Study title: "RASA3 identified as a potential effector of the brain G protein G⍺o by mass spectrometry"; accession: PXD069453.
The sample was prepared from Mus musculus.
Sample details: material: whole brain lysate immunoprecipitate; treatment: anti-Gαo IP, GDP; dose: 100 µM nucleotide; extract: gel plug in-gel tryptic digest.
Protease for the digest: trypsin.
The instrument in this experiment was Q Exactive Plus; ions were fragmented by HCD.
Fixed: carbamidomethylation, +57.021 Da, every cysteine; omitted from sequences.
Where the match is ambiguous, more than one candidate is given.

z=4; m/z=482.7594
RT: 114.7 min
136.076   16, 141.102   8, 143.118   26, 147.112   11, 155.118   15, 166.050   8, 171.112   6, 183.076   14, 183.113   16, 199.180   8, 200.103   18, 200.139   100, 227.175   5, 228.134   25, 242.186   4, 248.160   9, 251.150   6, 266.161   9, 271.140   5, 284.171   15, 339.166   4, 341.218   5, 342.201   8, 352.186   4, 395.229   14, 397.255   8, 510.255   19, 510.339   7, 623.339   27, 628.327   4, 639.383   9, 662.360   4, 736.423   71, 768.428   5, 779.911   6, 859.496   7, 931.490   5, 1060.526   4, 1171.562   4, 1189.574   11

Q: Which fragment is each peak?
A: 147.11: y1 +K; 284.17: y2 +H; 397.26: y3 +L; 510.34: y4 +L; 639.38: y5 +E; 768.43: y6 +E; 931.49: y7 +Y; 1060.53: y8 +E; 1189.57: y9 +E; 779.91: y13 2+; 200.10: b2 +AQ; 271.14: b3 +A; 266.16: y2-H2O; 1171.56: y9-H2O; 183.08: b2-NH3; 228.13: int(AVG); 341.22: int(VGAL); 136.08: imm Y

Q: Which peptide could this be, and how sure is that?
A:
1) AQAVGALKEEYEELLHK [very high]

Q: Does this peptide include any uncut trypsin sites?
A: The peptide has 1, after K8.